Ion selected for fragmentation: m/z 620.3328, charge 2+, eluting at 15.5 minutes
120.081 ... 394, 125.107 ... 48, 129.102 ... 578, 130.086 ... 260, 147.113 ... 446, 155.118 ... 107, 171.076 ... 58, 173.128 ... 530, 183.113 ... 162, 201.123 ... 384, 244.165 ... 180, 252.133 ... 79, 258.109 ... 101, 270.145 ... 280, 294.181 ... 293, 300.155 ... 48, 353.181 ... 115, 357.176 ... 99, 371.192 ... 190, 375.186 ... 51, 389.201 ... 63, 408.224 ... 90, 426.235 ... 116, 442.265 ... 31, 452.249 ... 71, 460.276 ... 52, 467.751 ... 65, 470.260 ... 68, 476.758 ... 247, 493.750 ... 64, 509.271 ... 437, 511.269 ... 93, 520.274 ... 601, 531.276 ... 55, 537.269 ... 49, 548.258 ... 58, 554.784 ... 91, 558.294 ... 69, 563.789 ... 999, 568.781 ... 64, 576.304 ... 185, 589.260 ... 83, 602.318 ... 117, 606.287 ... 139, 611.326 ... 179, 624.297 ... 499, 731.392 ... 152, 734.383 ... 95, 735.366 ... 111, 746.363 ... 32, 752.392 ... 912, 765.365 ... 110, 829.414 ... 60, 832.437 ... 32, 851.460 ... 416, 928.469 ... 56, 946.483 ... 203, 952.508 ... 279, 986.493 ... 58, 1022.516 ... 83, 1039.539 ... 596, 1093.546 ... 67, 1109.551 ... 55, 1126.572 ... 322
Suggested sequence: LSSTVKDTNFK, probability 99%
PTMs: none
Molecular formula: C54H90N14O19
Calculated monoisotopic mass: 1238.6507 Da
Share of listed intensity explained: 84%
Backbone bonds with an ion: 10 of 10
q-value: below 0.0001
Protein's organism: Homo sapiens
Measured neutral mass: 1238.651 Da
Stretches of unproven order: none
Peak assignments:
y1: 147.113
y2: 294.181
y3: 408.224
y4: 509.271
y5: 624.297
y6: 752.392
y7: 851.460
y7^2+: 426.235
y8: 952.508
y8^2+: 476.758
y9: 1039.539
y9^2+: 520.274
y10: 1126.572
y10^2+: 563.789
b2: 201.123
b4: 389.201
b7: 731.392
b8: 832.437
b9: 946.483
b10: 1093.546
y1-H2O: 129.102
y1-NH3: 130.086
y5-H2O: 606.287
y6-H2O: 734.383
y6-NH3: 735.366
y8-H2O^2+: 467.751
y9-NH3: 1022.516
y9-H2O^2+: 511.269
y10-NH3: 1109.551
y10-H2O^2+: 554.784
b2-H2O: 183.113
b3-H2O: 270.145
b4-H2O: 371.192
b5-H2O: 470.260
b9-H2O: 928.469
a2: 173.128
parent-H2O^2+: 611.326
int(SSTV): 375.186
Imm-F: 120.081

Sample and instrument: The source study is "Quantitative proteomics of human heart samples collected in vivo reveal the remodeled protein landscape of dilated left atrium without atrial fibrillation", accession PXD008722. The sample is from Homo sapiens. enzyme=trypsin. Acquisition: HCD on Q Exactive.